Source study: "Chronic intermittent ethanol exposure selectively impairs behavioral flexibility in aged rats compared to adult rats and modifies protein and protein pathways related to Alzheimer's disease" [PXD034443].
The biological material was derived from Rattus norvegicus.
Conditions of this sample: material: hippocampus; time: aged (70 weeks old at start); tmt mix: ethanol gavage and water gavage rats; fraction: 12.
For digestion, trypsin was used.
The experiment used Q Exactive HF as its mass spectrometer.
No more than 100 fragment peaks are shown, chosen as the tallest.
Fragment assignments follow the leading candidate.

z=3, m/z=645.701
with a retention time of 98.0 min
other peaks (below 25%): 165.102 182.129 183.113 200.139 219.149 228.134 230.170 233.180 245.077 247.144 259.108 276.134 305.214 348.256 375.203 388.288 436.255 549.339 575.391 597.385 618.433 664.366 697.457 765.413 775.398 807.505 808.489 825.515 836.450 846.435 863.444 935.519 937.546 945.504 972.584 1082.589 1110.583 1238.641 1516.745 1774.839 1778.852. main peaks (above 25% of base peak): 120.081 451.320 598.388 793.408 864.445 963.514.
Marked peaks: 451.320 [y1+] | 598.388 [y2+] | 697.457 [y3+] | 825.515 [y4+] | 972.584 [y5+] | 436.255 [b1+] | 549.339 [b2+] | 664.366 [b3+] | 793.408 [b4+] | 864.445 [b5+] | 963.514 [b6+] | 1110.583 [b7+] | 1238.641 [b8+] | 807.505 [y4-H2O+] | 808.489 [y4-NH3+] | 775.398 [b4-H2O+] | 846.435 [b5-H2O+] | 945.504 [b6-H2O+] | 765.413 [a4+] | 836.450 [a5+] | 935.519 [a6+] | 1082.589 [a7+] | 200.139 [int. QV-CO] | 219.149 [int. VF-CO] | 228.134 [int. QV] | 245.077 [int. DE] | 247.144 [int. VF] | 276.134 [int. FQ] | 375.203 [int. VFQ] | 120.081 [F immonium] | 305.214 [tag ion]
Assignment: (tmtpro)-MLDEAVFQVFK(tmtpro)
Certainty: 99%
Next best: none in contention
Elemental formula: C78[13C]14H145N15[15N]4O23S | Calculated monoisotopic mass: 1934.0833 Da | Matched intensity: 93% | Backbone bonds with an ion: 10 of 10 | Observed mass: 1934.081 Da | Residues the ladder does not order: none